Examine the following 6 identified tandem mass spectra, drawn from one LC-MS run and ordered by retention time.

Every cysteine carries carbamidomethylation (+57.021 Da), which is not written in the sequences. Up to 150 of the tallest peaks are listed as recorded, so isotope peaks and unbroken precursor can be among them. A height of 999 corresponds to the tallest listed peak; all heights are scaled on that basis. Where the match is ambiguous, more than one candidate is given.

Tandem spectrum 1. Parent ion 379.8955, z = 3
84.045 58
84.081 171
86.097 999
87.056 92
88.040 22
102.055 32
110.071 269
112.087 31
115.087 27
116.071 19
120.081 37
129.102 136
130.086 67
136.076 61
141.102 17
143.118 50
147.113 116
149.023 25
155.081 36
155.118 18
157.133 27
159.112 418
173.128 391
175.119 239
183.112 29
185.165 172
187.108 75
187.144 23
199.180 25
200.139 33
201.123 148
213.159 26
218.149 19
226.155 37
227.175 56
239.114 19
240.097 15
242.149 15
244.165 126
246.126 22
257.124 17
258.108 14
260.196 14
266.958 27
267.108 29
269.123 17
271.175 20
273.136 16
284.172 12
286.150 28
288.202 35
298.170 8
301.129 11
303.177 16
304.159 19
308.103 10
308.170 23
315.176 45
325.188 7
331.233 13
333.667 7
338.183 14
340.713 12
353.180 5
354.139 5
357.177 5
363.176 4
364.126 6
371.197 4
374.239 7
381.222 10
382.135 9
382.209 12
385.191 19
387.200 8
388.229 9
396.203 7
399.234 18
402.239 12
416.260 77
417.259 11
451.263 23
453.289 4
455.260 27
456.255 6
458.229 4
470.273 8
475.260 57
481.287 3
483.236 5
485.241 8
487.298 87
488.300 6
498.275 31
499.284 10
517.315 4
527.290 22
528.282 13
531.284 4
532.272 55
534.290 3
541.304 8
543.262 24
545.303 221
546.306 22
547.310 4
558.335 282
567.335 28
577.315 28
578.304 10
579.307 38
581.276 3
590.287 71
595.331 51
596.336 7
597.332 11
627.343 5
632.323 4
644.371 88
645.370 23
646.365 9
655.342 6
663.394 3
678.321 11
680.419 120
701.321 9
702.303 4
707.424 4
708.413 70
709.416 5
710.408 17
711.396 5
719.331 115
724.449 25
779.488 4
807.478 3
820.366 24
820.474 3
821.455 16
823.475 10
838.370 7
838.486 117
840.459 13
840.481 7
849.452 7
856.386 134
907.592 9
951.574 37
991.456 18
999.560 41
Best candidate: SVINNRPLPK
Est. probability: 0.99
Precursor error: -1.7 ppm
Fragment annotation:
m/z 147.11: y1
m/z 244.17: y2
m/z 724.45: y6
m/z 838.49: y7
m/z 951.57: y8
m/z 187.11: b2
m/z 528.28: b5
m/z 129.10: y1-H2O
m/z 130.09: y1-NH3
m/z 226.16: y2-H2O
m/z 707.42: y6-NH3
m/z 821.46: y7-NH3
m/z 517.32: y9-NH3 2+
m/z 382.21: b7-H2O 2+
m/z 159.11: a2
m/z 385.19: internal-NNR
m/z 481.29: internal-NRPL
m/z 498.28: internal-INNR
m/z 84.08: imm. K-NH3
m/z 86.10: imm. L/I
m/z 87.06: imm. N
m/z 112.09: imm. R-NH3

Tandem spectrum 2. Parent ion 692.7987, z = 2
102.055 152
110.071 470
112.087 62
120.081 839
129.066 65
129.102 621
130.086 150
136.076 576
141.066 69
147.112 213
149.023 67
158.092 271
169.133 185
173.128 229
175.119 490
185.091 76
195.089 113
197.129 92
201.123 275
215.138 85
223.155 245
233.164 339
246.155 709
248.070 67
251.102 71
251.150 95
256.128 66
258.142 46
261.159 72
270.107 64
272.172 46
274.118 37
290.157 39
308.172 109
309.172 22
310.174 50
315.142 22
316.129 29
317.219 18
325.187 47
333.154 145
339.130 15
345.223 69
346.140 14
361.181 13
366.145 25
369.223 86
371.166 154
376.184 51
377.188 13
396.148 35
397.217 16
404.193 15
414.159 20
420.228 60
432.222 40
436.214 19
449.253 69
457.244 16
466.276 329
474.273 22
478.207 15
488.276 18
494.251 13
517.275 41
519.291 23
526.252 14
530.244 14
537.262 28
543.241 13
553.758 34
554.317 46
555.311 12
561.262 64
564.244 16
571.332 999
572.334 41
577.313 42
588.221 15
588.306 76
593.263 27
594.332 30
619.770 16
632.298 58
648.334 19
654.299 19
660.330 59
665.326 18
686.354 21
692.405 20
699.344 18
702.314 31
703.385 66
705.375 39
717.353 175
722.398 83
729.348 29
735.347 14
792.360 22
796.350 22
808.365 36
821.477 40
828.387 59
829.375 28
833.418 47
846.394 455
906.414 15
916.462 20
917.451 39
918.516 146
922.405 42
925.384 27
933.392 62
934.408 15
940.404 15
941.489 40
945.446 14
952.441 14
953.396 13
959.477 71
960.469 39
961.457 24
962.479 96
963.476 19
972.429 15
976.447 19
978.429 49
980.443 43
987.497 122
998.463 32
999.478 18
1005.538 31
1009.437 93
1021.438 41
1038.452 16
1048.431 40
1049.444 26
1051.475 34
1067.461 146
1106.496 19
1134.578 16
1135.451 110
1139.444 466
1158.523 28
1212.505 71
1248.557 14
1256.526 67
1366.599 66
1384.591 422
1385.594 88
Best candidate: YDPSNCEVCIK
Est. probability: 0.90
Precursor error: +2.1 ppm
Fragment annotation:
m/z 147.11: y1
m/z 420.23: y3
m/z 519.29: y4
m/z 648.33: y5
m/z 808.37: y6
m/z 922.41: y7
m/z 1009.44: y8
m/z 1106.50: y9
m/z 553.76: y9 2+
m/z 129.10: y1-H2O
m/z 130.09: y1-NH3
m/z 251.10: a2
m/z 102.06: imm. E
m/z 136.08: imm. Y
Further peaks fit a co-eluting peptide: NAFAM[Oxidation]FDPGNKR/2 at m/z 692.33, with y1 175.12, b3 333.15, b4 404.19, y4 474.27, y5 571.33, y6 686.35, y7 833.42

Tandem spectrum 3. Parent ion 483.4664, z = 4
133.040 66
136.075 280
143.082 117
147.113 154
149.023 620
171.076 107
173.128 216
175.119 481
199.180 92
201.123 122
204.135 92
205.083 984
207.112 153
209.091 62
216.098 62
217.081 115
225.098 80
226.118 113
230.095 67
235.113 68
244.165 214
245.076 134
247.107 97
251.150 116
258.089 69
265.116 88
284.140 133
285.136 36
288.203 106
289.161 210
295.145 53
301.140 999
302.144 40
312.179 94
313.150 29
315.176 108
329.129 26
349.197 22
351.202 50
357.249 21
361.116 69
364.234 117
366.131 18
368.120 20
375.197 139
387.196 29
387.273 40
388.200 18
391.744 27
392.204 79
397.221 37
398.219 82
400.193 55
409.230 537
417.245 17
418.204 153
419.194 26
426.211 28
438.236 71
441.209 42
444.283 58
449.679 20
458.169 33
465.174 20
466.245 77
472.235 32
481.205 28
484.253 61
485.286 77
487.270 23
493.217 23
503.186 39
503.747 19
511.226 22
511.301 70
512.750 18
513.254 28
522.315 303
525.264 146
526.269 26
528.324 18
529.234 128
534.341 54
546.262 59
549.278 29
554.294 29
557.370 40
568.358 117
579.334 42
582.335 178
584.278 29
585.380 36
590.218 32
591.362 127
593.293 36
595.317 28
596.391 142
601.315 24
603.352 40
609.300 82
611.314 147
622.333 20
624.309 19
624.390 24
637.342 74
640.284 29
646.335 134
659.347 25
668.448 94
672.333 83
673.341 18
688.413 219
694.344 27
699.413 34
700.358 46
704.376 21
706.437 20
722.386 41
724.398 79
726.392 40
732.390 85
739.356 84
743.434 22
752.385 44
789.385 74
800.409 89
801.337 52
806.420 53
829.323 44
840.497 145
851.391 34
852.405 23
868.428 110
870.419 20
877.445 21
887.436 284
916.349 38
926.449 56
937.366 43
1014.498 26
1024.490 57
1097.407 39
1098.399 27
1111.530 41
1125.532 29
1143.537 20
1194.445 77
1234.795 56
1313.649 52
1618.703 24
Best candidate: NTPCAEFSHSYDIPHR
Est. probability: 0.99
Precursor error: -3.3 ppm
Fragment annotation:
m/z 175.12: y1
m/z 312.18: y2
m/z 409.23: y3
m/z 522.32: y4
m/z 637.34: y5
m/z 800.41: y6
m/z 887.44: y7
m/z 1024.49: y8
m/z 512.75: y8 2+
m/z 1111.53: y9
m/z 1618.70: y13
m/z 216.10: b2
m/z 313.15: b3
m/z 392.20: y3-NH3
m/z 503.75: y8-H2O 2+
m/z 801.34: b14-H2O 2+
m/z 329.13: internal-PCA
m/z 361.12: internal-CAE
m/z 366.13: internal-SYD
m/z 458.17: internal-PCAE
m/z 503.19: internal-HSYD
m/z 136.08: imm. Y
Further peaks fit a co-eluting peptide: EYFSSFGK/2 at m/z 482.72, with y1 147.11, y2 204.14, y3 351.20, y4 438.24, y5 525.26, y6 672.33

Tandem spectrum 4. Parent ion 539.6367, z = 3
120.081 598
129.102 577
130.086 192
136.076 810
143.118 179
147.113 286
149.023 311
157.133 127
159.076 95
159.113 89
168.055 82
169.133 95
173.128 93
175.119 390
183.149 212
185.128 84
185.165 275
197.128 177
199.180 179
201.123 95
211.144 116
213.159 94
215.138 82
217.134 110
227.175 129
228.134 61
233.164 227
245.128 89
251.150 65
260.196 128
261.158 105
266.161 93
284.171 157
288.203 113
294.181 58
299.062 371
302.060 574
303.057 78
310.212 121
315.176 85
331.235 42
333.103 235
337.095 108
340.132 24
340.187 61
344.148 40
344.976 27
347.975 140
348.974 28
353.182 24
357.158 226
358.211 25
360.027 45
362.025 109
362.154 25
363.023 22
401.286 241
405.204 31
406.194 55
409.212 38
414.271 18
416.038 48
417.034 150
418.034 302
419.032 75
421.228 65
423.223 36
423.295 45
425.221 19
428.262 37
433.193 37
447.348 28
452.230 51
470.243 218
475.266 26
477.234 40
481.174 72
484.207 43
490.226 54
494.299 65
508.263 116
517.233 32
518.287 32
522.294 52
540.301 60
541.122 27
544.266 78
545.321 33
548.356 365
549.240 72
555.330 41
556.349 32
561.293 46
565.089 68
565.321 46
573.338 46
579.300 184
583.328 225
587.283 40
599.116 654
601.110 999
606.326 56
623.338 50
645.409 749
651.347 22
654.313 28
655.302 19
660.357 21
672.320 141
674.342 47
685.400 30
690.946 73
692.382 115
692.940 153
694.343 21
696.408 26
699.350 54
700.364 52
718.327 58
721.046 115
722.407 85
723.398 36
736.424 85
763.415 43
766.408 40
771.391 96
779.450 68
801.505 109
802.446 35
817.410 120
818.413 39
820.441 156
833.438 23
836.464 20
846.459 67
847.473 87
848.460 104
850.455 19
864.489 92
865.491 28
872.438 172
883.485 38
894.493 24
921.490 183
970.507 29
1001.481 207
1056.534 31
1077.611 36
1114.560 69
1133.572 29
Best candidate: CPVLLITGALASHHK
Est. probability: 0.90
Precursor error: +0.9 ppm
Fragment annotation:
m/z 147.11: y1
m/z 284.17: y2
m/z 421.23: y3
m/z 508.26: y4
m/z 579.30: y5
m/z 692.38: y6
m/z 763.42: y7
m/z 820.44: y8
m/z 921.49: y9
m/z 357.16: b3
m/z 470.24: b4
m/z 583.33: b5
m/z 696.41: b6
m/z 129.10: y1-H2O
m/z 130.09: y1-NH3
m/z 266.16: y2-H2O
m/z 561.29: y5-H2O
m/z 452.23: b4-H2O
m/z 565.32: b5-H2O
m/z 779.45: b7-H2O
m/z 836.46: b8-H2O
m/z 555.33: a5
Further peaks fit a co-eluting peptide: LVQIEYALK/2 at m/z 538.82, with b2 213.16, y2 260.20, y3 331.24, y4 494.30, y5 623.34, y6 736.42

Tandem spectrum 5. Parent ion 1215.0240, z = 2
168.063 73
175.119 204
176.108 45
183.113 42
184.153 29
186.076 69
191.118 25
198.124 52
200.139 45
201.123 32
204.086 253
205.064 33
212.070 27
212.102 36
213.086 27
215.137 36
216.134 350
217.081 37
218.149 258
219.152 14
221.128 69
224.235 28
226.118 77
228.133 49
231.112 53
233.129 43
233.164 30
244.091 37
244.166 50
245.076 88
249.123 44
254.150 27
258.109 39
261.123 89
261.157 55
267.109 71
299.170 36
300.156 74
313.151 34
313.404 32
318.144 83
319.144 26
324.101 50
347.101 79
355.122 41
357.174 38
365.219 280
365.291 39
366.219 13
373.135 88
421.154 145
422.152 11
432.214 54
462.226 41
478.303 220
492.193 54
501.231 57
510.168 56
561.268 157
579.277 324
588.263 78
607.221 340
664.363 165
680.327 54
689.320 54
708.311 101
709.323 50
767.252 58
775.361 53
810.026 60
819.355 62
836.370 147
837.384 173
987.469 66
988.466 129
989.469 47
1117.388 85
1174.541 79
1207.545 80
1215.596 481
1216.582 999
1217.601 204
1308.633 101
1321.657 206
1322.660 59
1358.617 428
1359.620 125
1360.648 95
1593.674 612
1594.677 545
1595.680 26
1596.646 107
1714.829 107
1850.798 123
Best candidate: FTSKDEQPYCADCYGELFAK
Est. probability: 0.90
Precursor error: -0.7 ppm
Fragment annotation:
m/z 218.15: y2
m/z 365.22: y3
m/z 478.30: y4
m/z 664.36: y6
m/z 987.47: y8
m/z 1593.67: y13
m/z 1850.80: y15
m/z 249.12: b2
m/z 579.28: b5
m/z 708.31: b6
m/z 836.37: b7
m/z 200.14: y2-H2O
m/z 201.12: y2-NH3
m/z 231.11: b2-H2O
m/z 318.14: b3-H2O
m/z 561.27: b5-H2O
m/z 819.36: b7-NH3
m/z 221.13: a2
m/z 680.33: a6
m/z 300.16: internal-GEL
m/z 347.10: internal-CAD
m/z 355.12: internal-DEQ-H2O
m/z 373.14: internal-DEQ
m/z 421.15: internal-PYC
m/z 492.19: internal-PYCA
m/z 501.23: internal-KDEQ
m/z 510.17: internal-YCAD
m/z 607.22: internal-PYCAD
m/z 767.25: internal-PYCADC
m/z 219.15: y2 isotope
m/z 319.14: b3-H2O isotope
m/z 366.22: y3 isotope
m/z 1594.68: y13 isotope
m/z 1595.68: y13 2nd isotope

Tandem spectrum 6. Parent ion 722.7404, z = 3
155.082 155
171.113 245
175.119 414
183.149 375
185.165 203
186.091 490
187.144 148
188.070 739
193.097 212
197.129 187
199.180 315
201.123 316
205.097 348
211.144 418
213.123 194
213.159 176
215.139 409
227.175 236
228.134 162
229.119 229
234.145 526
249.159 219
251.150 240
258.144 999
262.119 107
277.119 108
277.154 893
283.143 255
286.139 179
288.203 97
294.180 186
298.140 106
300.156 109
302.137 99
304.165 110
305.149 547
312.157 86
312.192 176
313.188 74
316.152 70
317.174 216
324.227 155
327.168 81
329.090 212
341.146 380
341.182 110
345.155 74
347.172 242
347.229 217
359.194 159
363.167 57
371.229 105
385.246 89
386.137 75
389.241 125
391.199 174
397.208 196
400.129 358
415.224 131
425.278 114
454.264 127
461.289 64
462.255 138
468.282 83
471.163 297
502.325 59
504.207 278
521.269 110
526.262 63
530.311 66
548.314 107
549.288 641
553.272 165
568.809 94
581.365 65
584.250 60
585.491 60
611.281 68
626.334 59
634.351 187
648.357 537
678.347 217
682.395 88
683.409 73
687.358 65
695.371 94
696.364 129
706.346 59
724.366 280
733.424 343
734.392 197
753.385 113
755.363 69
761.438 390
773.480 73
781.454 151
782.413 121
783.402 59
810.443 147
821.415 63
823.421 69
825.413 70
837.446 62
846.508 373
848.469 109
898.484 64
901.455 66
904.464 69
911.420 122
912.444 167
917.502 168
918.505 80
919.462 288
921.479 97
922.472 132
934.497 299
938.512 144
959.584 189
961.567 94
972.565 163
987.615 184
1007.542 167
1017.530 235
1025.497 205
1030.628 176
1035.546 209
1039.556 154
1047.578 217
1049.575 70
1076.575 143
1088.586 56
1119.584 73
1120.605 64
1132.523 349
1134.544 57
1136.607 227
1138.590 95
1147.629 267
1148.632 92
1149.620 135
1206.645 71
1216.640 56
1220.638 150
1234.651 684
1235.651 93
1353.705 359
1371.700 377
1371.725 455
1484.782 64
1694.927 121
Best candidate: SGLLTPILHSADSLIVSDISK
Est. probability: 0.99
Precursor error: +2.3 ppm
Fragment annotation:
m/z 234.15: y2
m/z 347.23: y3
m/z 462.26: y4
m/z 549.29: y5
m/z 648.36: y6
m/z 761.44: y7
m/z 961.57: y9
m/z 1076.58: y10
m/z 1147.63: y11
m/z 1234.65: y12
m/z 1371.70: y13
m/z 1484.78: y14
m/z 1694.93: y16
m/z 898.48: y17 2+
m/z 258.14: b3
m/z 371.23: b4
m/z 1216.64: y12-H2O
m/z 1353.71: y13-H2O
m/z 734.39: y14-NH3 2+
m/z 454.26: b5-H2O
m/z 294.18: internal-LTP-H2O
m/z 298.14: internal-DSL-H2O
m/z 312.19: internal-LTP
m/z 316.15: internal-DSL
m/z 324.23: internal-PIL
m/z 385.25: internal-GLLT
m/z 425.28: internal-LLTP
m/z 461.29: internal-PILH
m/z 548.31: internal-PILHS
m/z 1148.63: y11 isotope
m/z 1235.65: y12 isotope

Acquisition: Sample species: Schistosoma mansoni. Sample details: material: male posterior third (back end); time: adult, 45 days after mouse infection; sex: male. The proteins underwent trypsin digestion.